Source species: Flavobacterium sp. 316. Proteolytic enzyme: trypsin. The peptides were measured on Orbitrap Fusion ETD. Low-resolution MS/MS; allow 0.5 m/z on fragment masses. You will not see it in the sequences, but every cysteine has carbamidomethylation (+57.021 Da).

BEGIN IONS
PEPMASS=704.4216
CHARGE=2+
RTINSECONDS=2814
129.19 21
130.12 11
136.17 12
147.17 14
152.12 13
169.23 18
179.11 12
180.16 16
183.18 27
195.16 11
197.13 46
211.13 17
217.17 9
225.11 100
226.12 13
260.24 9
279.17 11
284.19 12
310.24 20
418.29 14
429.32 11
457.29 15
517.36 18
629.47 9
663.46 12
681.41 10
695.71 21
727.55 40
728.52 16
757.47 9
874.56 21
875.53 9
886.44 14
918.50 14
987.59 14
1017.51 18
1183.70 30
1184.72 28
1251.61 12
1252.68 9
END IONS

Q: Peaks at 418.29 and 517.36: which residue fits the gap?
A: It works out to 99.07, which fits valine (V) (residue mass 99.07).

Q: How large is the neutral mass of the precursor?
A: Mass (neutral) 1406.829 Da, computed as (m/z − 1.00728) × 2.

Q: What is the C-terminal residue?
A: Lysine (K)

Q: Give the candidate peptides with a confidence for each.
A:
* HSPVLFPIVGTLK (prob. 99%)

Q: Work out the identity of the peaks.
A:
| m/z | ion |
|---|---|
| 147.17 | y1 |
| 260.24 | y2 |
| 418.29 | y4 |
| 517.36 | y5 |
| 727.55 | y7 |
| 874.56 | y8 |
| 987.59 | y9 |
| 1183.70 | y11 |
| 225.11 | b2 |
| 681.41 | b6 |
| 129.19 | y1-H2O |
| 663.46 | b6-H2O |
| 197.13 | a2 |
| 695.71 | p-H2O++ |
| 728.52 | y7 13C |
| 875.53 | y8 13C |
| 1184.72 | y11 13C |

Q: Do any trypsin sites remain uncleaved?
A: No.

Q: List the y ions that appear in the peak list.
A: y1, y2, y4, y5, y7, y8, y9 and y11.

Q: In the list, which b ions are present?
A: b2 and b6.